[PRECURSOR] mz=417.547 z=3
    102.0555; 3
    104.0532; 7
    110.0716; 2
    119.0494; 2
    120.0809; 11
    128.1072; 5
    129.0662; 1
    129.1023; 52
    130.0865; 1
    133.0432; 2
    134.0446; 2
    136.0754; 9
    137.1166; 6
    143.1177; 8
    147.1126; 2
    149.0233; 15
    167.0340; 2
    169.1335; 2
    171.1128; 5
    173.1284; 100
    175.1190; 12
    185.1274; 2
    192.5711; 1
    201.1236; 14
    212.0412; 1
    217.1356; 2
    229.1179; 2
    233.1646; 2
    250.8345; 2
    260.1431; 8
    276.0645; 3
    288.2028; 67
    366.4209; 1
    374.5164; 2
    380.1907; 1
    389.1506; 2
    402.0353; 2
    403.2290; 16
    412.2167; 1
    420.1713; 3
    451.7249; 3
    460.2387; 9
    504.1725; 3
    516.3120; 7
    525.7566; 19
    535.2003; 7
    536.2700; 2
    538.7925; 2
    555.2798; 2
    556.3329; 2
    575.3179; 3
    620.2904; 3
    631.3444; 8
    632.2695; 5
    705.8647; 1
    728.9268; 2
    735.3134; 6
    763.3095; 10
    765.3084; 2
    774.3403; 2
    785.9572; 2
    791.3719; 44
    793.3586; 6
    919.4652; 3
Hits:
1. SIMKC[Carbamidomethyl]DIDIR (0.99)
Modified residues: carbamidomethylation on C5
Chemical formula: C51H91N15O17S2
Calculated mass: 1249.6159 Da
Cleavages seen: 8 of 9
Residues the ladder does not order: S1-I2
Interpreted peaks:
    102.0555; 3 (?)
    104.0532; 7 (immonium M)
    110.0716; 2 (?)
    119.0494; 2 (?)
    120.0809; 11 (?)
    128.1072; 5 (?)
    129.0662; 1 (?)
    129.1023; 52 (?)
    130.0865; 1 (?)
    133.0432; 2 (immonium C(cam))
    134.0446; 2 (?)
    136.0754; 9 (?)
    137.1166; 6 (?)
    143.1177; 8 (?)
    147.1126; 2 (?)
    149.0233; 15 (?)
    167.0340; 2 (?)
    169.1335; 2 (?)
    171.1128; 5 (?)
    173.1284; 100 (a(2))
    175.1190; 12 (y(1))
    185.1274; 2 (?)
    192.5711; 1 (?)
    201.1236; 14 (b(2))
    212.0412; 1 (?)
    217.1356; 2 (?)
    229.1179; 2 (internal-DI)
    233.1646; 2 (?)
    250.8345; 2 (?)
    260.1431; 8 (internal-MK)
    276.0645; 3 (internal-C[Carbamidomethyl]D)
    288.2028; 67 (y(2))
    366.4209; 1 (?)
    374.5164; 2 (?)
    380.1907; 1 (?)
    389.1506; 2 (internal-C[Carbamidomethyl]DI)
    402.0353; 2 (?)
    403.2290; 16 (y(3))
    412.2167; 1 (?)
    420.1713; 3 (internal-MKC[Carbamidomethyl])
    451.7249; 3 (y(7)-NH3^2)
    460.2387; 9 (y(7)^2)
    504.1725; 3 (internal-C[Carbamidomethyl]DID)
    516.3120; 7 (y(4))
    525.7566; 19 (y(8)^2)
    535.2003; 7 (internal-MKC[Carbamidomethyl]D)
    536.2700; 2 (?)
    538.7925; 2 (?)
    555.2798; 2 (?)
    556.3329; 2 (?)
    575.3179; 3 (?)
    620.2904; 3 (b(5))
    631.3444; 8 (y(5))
    632.2695; 5 (?)
    705.8647; 1 (?)
    728.9268; 2 (?)
    735.3134; 6 (b(6))
    763.3095; 10 (?)
    765.3084; 2 (?)
    774.3403; 2 (y(6)-NH3)
    785.9572; 2 (?)
    791.3719; 44 (y(6))
    793.3586; 6 (?)
    919.4652; 3 (y(7))

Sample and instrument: Biological source: Homo sapiens. Sample conditions: material: FFPE prostate tissue; extract: whole cell protein extract; method: super-SILAC spike-in, SAX fractionation, Q Exactive. The data were collected using HCD fragmentation.